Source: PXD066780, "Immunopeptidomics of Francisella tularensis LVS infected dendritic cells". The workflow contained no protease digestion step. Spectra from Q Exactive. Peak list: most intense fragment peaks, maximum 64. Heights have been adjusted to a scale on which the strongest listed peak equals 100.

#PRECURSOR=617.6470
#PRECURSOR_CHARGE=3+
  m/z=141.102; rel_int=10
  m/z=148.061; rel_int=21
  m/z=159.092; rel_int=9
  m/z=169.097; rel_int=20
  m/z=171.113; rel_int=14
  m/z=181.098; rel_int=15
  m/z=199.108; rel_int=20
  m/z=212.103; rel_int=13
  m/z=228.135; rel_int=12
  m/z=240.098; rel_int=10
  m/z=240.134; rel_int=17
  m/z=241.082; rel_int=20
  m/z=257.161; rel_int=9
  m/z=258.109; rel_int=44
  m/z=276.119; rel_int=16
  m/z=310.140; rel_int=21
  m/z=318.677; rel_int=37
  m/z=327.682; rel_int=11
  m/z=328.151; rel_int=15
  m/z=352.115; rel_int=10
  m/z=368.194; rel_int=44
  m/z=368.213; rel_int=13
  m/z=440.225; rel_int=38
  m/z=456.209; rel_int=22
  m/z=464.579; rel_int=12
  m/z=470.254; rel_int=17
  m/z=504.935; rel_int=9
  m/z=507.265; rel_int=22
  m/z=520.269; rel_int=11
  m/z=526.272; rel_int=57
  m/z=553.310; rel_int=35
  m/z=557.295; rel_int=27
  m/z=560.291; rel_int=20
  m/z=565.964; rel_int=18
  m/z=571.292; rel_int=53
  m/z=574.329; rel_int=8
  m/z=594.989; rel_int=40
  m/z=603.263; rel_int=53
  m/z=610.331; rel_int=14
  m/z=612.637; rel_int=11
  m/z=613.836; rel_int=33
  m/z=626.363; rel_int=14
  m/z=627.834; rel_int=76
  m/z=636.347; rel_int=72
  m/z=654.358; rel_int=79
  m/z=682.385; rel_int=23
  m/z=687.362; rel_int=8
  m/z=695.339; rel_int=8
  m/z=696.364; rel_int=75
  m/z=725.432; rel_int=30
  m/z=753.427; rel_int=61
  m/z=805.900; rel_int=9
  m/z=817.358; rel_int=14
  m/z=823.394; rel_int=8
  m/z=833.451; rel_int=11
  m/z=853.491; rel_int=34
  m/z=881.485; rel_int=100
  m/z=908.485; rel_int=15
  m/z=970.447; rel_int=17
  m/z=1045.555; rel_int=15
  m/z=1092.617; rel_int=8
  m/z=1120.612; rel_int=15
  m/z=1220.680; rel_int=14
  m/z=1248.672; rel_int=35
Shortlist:
1. RGPEITVQPAAQPTEQE (firm, 99%)
Chemical formula: C78H127N23O29; Calculated monoisotopic mass: 1849.9170 Da; Error: +1.2 ppm; Matched intensity: 59%; Cleavages seen: 9 of 16; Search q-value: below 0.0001; Protein: Vascular endothelial growth factor receptor 2 (Kdr, P35918); Protein's organism: Mus musculus; Order not fixed by the main ion series: R1-E4, P9-A11, P13-E15
Peak labels: 141.102 int PA-28, 148.061 y1, 169.097 int PA, 171.113 int PT-28, 181.098 int PT-18, 199.108 int PT, 212.103 b4-17^2, 228.135 int VQ, 240.134 int PAA, 258.109 y2-18, 276.119 y2, 310.140 int PTE-18, 318.677 b6-18^2, 327.682 b6^2, 328.151 int PTE, 368.194 int QPAA, 368.213 b7-18^2, 440.225 b4, 456.209 int QPTE, 553.310 b5, 603.263 y5, 626.363 a6, 636.347 b6-18, 654.358 b6, 725.432 a7, 753.427 b7, 853.491 a8, 881.485 b8, 970.447 y9, 1092.617 a11, 1120.612 b11, 1220.680 a12, 1248.672 b12